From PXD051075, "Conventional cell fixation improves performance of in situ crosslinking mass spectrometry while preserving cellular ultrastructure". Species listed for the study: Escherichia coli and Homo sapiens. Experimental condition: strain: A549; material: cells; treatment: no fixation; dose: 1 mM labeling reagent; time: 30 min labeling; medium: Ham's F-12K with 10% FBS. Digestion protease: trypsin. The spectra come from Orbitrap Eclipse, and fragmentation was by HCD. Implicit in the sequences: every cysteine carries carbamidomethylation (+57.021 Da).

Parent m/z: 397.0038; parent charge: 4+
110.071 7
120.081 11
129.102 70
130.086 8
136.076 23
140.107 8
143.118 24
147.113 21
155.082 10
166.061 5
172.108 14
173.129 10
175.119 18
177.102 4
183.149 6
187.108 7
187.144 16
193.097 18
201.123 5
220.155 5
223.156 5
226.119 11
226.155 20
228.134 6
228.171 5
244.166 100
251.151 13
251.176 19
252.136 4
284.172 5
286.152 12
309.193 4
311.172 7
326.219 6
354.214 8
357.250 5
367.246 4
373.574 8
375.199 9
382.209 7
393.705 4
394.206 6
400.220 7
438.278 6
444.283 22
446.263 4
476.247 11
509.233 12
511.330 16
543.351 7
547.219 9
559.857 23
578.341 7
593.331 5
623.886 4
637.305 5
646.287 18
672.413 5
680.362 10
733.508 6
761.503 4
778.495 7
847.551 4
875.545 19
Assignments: 147.113 [y1 +K]; 244.166 [y2 +P]; 511.330 [y8++]; 559.857 [y9++ +P]; 373.574 [y9+++]; 623.886 [y11++ +GA]; 672.413 [y12++ +P]; 129.102 [y1-H2O]; 130.086 [y1-NH3]; 226.155 [y2-H2O]; 226.119 [PGA internal]; 354.214 [KPGA internal]; 367.246 [PLR internal]; 761.503 [PLRPK[Propionyl]L internal]
Peptide matches: {"LKPGAPLRPK[Propionyl]LNPK": "very weak, 30%", "something else": "moderate, 70%"}
Measured neutral mass: 1583.986 Da